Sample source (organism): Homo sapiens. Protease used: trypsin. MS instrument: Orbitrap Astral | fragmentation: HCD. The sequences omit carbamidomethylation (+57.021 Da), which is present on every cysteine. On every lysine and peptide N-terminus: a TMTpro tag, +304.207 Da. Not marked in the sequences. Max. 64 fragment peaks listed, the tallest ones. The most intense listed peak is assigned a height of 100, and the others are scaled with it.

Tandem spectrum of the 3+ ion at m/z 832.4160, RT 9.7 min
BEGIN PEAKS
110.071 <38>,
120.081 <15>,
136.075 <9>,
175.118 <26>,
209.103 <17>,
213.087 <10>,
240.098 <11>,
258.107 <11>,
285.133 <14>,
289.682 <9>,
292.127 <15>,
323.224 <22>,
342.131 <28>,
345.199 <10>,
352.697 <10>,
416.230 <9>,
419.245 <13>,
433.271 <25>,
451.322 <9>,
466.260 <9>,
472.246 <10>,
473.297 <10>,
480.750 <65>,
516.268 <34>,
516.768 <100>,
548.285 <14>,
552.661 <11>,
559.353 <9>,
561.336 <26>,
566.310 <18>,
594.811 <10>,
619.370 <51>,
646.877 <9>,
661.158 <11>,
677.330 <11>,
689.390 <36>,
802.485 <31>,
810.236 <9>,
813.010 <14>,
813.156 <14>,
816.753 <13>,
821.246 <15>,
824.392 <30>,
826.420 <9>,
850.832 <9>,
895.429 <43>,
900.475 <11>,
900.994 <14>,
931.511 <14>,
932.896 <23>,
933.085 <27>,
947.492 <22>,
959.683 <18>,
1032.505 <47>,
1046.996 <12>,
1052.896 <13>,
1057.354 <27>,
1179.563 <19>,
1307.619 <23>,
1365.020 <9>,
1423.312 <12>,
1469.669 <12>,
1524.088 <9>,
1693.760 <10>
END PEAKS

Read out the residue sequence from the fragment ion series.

The precursor ion (m/z 832.4160, charge 3+) has a neutral mass of 2494.226 Da.

y series, C-terminal residue first, counted from water plus a proton (19.018):
y1 175.118: +156.100 = R
y3 419.245: +244.127 = a gap that fits F + P, or L/I + M (order open)
y4 548.285: +129.040 = E
y5 677.330: +129.045 = E
y6 824.392: +147.062 = F
y7 895.429: +71.037 = A
y8 1032.505: +137.076 = H
y9 1179.563: +147.058 = F
y10 1307.619: +128.056 = Q
y? 1693.760: +386.141 = a gap, left open
Gap between the last y ion and the whole peptide (MH+): 801.47 = a gap, left open

b ladder as read from the N-terminus, with a proton (1.007) as the base:
b1 433.271: +432.264 = Q with the terminal +304.21
b2 561.336: +128.065 = Q
b3 689.390: +128.054 = Q
b4 802.485: +113.095 = L/I
b5 931.511: +129.026 = E

The complement of y 1307.619 lies 257.11 from b 931.511: a gap that fits A + W, or E + Q (order open)

That gives QQQLE[257.11]QFHAFEE[244.127]R; these steps do not settle the rest. L stands for leucine or isoleucine, which have the same mass.

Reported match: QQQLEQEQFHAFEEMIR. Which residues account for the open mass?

- QE: calculated 257.101, observed 257.11
- MI: calculated 244.125, observed 244.127
Total: 2494.224 Da calculated, 2494.226 Da from the precursor.

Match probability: 0.99
What each peak is: 175.118 = y1 +R | 419.245 = y3 +MI | 548.285 = y4 +E | 677.330 = y5 +E | 824.392 = y6 +F | 895.429 = y7 +A | 1032.505 = y8 +H | 1179.563 = y9 +F | 1307.619 = y10 +Q | 1693.760 = y13 +EQE | 433.271 = b1 +Q | 561.336 = b2 +Q | 689.390 = b3 +Q | 802.485 = b4 +L | 931.511 = b5 +E | 826.420 = prec-H2O^3+ | 110.071 = imm. H | 120.081 = imm. F